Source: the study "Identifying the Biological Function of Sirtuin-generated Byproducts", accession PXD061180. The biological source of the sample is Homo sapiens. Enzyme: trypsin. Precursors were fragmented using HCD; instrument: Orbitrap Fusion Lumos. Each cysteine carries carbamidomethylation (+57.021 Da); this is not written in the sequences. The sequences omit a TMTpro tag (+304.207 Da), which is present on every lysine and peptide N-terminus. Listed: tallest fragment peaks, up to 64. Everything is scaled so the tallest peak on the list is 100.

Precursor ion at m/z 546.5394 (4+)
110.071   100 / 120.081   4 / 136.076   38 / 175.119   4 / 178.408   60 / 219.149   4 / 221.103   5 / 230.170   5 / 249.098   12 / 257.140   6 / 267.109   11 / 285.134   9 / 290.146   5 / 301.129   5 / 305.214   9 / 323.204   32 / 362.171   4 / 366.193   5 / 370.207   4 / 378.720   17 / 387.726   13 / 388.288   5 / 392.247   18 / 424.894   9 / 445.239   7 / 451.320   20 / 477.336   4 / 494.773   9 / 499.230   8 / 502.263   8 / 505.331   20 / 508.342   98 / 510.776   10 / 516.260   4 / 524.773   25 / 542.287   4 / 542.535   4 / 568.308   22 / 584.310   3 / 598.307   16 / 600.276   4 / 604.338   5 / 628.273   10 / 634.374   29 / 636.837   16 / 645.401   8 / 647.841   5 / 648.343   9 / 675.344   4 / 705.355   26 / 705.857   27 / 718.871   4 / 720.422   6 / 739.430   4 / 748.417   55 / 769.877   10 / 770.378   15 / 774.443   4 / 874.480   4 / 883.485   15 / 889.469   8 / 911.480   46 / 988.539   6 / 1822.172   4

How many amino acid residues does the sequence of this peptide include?
13 residues.

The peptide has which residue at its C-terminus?
The residue is lysine (K).

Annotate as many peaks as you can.
imm(H) (110.071) | imm(F) (120.081) | imm(Y) (136.076) | internal EH-H2O (249.098) | internal HF-CO (257.140) | internal EH (267.109) | internal HF (285.134) | internal YH (301.129) | intact tag (305.214) | y3 2+ (323.204) | internal FVD (362.171) | y4-H2O 2+ (378.720) | y4 2+ (387.726) | b1 (392.247) | y8 3+ (424.894) | y5 2+ (445.239) | y1 (451.320) | a2 (477.336) | y6 2+ (494.773) | internal HFVD (499.230) | b2 (505.331) | y2 (508.342) | b6-NH3 2+ (516.260) | b6 2+ (524.773) | precursor-NH3 4+ (542.287) | precursor-NH3 4+ 13C (542.535) | y7 2+ (568.308) | b7 2+ (598.307) | b3 (634.374) | y8 2+ (636.837) | y3 (645.401) | b8 2+ (647.841) | b9 2+ (705.355) | b9 2+ 13C (705.857) | a4 (720.422) | b4 (748.417) | b10 2+ (769.877) | b10 2+ 13C (770.378) | y4 (774.443) | a5 (883.485) | y5 (889.469) | b5 (911.480) | y6 (988.539)

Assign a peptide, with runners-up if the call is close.
* SLENYHFVDEHGK (0.99)

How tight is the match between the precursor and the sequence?
Error in ppm: -0.9 (calculated m/z 546.5399).